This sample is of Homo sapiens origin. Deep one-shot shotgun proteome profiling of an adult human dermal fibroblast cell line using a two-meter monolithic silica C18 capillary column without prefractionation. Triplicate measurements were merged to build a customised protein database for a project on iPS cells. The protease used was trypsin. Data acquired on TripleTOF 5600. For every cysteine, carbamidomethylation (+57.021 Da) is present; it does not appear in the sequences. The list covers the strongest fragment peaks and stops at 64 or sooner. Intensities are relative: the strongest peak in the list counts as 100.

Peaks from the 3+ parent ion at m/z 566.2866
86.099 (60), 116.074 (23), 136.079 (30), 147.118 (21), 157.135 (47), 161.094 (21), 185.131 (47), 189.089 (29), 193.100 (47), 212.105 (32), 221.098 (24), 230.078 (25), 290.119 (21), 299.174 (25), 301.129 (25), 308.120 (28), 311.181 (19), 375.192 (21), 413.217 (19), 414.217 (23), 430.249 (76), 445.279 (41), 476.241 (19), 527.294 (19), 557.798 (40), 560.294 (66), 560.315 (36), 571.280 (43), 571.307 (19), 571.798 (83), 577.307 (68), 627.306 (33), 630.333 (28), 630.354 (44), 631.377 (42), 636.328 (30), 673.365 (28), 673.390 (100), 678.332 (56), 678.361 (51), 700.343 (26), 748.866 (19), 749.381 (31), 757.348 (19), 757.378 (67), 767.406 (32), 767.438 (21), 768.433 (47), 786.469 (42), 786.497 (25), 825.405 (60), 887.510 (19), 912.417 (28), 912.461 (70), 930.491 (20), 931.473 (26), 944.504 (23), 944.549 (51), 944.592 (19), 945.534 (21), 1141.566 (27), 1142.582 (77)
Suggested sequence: ALNGAEPNYHSLPSAR
Estimated probability: 0.90
Theoretical neutral mass: 1695.8329 Da
Share of listed intensity explained: 26%
Cleavages seen: 7 of 15
Measured neutral mass: 1695.838 Da
Annotation: 430.249 y4, 630.354 y6, 767.406 y7, 930.491 y8, 1141.566 y10, 571.280 y10^2, 185.131 b2, 299.174 b3, 413.217 y4-17, 912.461 y8-18, 627.306 y11-17^2, 912.417 b9-18, 157.135 a2, 86.099 Imm-L/I, 136.079 Imm-Y